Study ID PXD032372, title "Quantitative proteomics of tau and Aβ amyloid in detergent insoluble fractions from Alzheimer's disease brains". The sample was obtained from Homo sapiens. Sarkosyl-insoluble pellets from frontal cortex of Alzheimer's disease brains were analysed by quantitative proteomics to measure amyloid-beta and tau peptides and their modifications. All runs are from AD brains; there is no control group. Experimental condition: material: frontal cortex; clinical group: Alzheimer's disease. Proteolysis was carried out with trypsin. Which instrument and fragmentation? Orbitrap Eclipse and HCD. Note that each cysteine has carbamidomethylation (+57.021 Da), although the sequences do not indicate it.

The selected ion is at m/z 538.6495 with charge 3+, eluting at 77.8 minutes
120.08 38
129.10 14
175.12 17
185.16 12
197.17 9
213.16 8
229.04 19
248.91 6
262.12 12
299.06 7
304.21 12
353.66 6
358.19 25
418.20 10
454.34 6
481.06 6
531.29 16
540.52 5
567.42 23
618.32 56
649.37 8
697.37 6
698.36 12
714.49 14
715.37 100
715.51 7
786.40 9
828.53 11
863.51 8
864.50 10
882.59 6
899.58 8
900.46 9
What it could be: {"KVLIIFNAPSLQDR": 0.99}
Modified residues: none
Monoisotopic mass: 1612.9301 Da
Explained intensity: 74%
From protein: IQ motif and SEC7 domain-containing protein 2 (IQSEC2, Q5JU85)
Residues: 1056-1069
Measured neutral mass: 1612.927 Da
Assignments:
  120.08 imm F
  175.12 y1+
  185.16 int. VL-CO
  213.16 int. VL
  262.12 int. FN
  358.19 y6++
  418.20 y3+
  454.34 b4+
  531.29 y4+
  567.42 b5+
  618.32 y5+
  697.37 y6-H2O+
  714.49 b6+
  715.37 y6+
  786.40 y7+
  828.53 b7+
  899.58 b8+
  900.46 y8+